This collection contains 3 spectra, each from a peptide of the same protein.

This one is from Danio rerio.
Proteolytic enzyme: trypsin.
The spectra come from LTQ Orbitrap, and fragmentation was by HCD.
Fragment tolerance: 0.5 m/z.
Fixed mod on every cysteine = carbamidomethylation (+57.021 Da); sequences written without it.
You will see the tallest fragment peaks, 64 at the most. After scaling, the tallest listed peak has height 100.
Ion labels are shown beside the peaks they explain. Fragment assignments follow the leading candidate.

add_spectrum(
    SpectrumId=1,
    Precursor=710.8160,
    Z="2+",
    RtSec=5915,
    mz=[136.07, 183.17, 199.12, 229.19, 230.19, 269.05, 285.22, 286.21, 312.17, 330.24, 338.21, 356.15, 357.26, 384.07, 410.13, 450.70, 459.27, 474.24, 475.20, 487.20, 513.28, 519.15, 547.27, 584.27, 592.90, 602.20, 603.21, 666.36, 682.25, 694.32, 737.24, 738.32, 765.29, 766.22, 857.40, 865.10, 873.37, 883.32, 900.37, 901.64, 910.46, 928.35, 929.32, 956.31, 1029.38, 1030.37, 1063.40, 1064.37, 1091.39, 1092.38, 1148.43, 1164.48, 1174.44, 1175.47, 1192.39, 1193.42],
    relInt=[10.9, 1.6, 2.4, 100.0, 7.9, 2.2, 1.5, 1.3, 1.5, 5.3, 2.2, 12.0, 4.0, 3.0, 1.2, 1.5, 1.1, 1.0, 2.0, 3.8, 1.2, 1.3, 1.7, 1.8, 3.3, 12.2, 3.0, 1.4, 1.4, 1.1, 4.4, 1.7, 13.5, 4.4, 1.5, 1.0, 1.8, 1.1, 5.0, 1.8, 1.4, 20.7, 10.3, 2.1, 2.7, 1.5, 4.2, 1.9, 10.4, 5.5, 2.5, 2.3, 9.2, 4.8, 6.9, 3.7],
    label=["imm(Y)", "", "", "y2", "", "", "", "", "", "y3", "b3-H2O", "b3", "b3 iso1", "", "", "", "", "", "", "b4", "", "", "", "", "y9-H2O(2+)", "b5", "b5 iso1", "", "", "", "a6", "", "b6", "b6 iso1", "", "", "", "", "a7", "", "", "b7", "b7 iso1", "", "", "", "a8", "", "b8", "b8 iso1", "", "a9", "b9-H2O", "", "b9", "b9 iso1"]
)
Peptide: AFHMDYYYTPL, probability 0.99

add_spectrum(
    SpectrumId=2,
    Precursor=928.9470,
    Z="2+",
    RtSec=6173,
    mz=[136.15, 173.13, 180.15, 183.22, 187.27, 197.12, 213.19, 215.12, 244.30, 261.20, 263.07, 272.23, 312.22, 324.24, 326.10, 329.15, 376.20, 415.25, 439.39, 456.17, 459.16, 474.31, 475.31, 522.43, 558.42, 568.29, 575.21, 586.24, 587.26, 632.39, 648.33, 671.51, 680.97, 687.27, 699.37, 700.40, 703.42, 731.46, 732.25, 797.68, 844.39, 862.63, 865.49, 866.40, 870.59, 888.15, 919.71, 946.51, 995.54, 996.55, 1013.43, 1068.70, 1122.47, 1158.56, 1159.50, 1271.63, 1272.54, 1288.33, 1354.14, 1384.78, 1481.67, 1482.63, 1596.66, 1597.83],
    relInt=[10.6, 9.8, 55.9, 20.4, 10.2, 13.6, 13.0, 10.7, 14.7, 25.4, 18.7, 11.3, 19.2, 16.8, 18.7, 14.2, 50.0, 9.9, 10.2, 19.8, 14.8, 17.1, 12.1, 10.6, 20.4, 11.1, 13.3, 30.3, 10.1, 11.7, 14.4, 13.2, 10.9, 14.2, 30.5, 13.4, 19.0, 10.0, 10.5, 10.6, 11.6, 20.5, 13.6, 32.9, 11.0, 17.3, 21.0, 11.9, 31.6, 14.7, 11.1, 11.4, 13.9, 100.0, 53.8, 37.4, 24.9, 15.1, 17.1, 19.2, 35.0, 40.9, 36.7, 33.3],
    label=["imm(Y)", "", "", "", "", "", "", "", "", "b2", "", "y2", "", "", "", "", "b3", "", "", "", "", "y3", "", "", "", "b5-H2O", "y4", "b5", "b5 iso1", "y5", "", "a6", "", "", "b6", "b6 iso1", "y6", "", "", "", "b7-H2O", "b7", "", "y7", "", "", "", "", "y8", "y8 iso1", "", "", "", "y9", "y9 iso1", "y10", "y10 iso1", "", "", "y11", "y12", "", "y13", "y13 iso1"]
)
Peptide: LM(ox)DPLLYEYAGTW(ox)PR, probability 0.90

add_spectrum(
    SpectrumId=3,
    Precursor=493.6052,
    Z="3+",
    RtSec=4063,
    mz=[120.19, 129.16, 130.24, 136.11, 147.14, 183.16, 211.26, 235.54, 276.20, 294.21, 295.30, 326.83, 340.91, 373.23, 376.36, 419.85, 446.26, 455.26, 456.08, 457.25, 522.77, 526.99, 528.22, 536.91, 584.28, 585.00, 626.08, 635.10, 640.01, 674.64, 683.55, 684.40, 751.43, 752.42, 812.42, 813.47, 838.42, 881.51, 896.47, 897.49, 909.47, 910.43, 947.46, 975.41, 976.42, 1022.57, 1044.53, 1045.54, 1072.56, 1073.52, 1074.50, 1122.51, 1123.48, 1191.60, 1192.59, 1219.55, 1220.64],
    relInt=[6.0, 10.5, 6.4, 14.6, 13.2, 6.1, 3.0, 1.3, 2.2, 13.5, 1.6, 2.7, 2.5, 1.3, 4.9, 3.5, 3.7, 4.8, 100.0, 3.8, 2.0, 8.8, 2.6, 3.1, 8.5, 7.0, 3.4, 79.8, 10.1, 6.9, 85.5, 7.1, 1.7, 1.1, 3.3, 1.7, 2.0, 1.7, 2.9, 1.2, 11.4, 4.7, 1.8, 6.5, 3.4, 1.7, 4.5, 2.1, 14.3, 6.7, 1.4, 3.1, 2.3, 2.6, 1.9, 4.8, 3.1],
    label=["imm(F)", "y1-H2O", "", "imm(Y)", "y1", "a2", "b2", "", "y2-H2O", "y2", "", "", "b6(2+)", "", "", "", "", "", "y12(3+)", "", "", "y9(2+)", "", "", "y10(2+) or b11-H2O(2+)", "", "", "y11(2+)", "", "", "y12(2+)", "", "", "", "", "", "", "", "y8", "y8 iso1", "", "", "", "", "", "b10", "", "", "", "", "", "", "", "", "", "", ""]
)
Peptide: LPTDRPLASAYFK, probability 0.98

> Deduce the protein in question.
Vitellogenin 5 precursor (vtg5, A0A8M1N6R0).

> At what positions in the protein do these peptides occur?
LMDPLLYEYAGTWPR (72-86), AFHMDYYYTPL (630-640), LPTDRPLASAYFK (720-732).

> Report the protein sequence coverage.
39 of the 1358 residues, or 3%.